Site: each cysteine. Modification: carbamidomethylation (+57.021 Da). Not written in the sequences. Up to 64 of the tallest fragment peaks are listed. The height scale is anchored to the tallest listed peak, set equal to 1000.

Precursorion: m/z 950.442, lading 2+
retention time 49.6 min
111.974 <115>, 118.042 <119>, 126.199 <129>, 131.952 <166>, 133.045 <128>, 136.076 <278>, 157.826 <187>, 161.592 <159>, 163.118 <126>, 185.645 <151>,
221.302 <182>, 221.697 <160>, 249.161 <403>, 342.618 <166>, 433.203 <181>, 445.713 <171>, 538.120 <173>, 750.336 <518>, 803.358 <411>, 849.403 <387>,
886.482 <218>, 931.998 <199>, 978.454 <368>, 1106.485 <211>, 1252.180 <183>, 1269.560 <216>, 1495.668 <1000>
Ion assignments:
m/z 136.076: Imm-Y
m/z 249.161: a2
m/z 433.203: y3
m/z 750.336: y6
m/z 803.358: y13-H2O²⁺
m/z 849.403: y7
m/z 978.454: y8
m/z 1106.485: y9
m/z 1269.560: y10
m/z 1495.668: y12
Best hit: LYQPEYQEVSTEEQ[Deamidated]R
Match probability: 0.95
Molecular formula: C82H122N20O32; Calculated monoisotopic mass: 1898.8534 Da; Intensity explained: 59%; Cleavages seen: 7 of 14; Protein: Hypoxia up-regulated protein 1 (HYOU1, Q9Y4L1); Precursor neutral mass: 1898.869 Da

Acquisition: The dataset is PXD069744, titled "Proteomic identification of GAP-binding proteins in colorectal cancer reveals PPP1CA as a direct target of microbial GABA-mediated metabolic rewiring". The sample was prepared from Homo sapiens. Conditions of this sample: strain: RKO; material: cell lysate; health: colorectal cancer; treatment: vehicle (DMSO). Cleaved with trypsin. Acquired on Orbitrap Fusion Lumos with HCD.